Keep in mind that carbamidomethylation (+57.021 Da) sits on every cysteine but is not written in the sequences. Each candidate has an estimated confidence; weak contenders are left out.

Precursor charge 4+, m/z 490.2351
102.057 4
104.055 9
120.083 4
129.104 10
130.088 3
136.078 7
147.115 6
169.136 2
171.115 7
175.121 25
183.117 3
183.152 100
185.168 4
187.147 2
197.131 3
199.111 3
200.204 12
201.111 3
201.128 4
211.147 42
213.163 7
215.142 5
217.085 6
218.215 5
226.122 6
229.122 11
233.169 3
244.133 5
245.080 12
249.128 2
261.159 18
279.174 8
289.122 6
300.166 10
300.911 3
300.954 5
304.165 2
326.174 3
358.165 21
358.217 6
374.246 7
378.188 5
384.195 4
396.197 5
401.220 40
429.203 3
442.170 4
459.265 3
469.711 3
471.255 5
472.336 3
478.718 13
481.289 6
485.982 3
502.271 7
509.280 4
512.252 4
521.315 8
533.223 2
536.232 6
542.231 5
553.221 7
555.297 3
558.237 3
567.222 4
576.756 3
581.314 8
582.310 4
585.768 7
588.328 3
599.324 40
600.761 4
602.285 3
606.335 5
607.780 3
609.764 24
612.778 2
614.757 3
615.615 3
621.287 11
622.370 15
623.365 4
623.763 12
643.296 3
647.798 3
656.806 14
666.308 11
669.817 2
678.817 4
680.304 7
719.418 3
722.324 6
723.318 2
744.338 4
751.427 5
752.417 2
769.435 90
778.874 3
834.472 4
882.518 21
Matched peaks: 175.121 = y1 +R | 304.165 = y2 +E | 401.220 = y3 +P | 201.111 = y3(2+) | 502.271 = y4 +T | 599.324 = y5 +P | 300.166 = y5(2+) | 558.237 = y9(2+) | 607.780 = y10(2+) +V | 643.296 = y11(2+) +A | 678.817 = y12(2+) +A | 744.338 = y13(2+) +M | 229.122 = b2 +ID | 358.165 = b3 +E | 471.255 = b4 +L | 602.285 = b5 +M | 384.195 = y3-17 | 581.314 = y5-18 | 669.817 = y12-18(2+) | 201.128 = a2 | 485.982 = p-17(4+) | 102.057 = imm(E) | 104.055 = imm(M) | 136.078 = imm(Y)
Candidate peptides:
* IDELMAAVDSYIPTPER and a calcium ion in place of two protons (+37.947 Da), position not fixed by the fragments (0.90)
Source protein: Elongation factor Tu (tuf, A0A1D2KGU1) | Location: 189-205 | Measured neutral mass: 1956.911 Da

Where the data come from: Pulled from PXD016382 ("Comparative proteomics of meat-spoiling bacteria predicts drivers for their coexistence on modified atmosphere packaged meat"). Experimental condition: material: bacterial cells; medium: meat simulation medium; time: exponential growth phase. Digestion: trypsin. The measurements used Q Exactive HF-X as the mass spectrometer and HCD for fragmentation.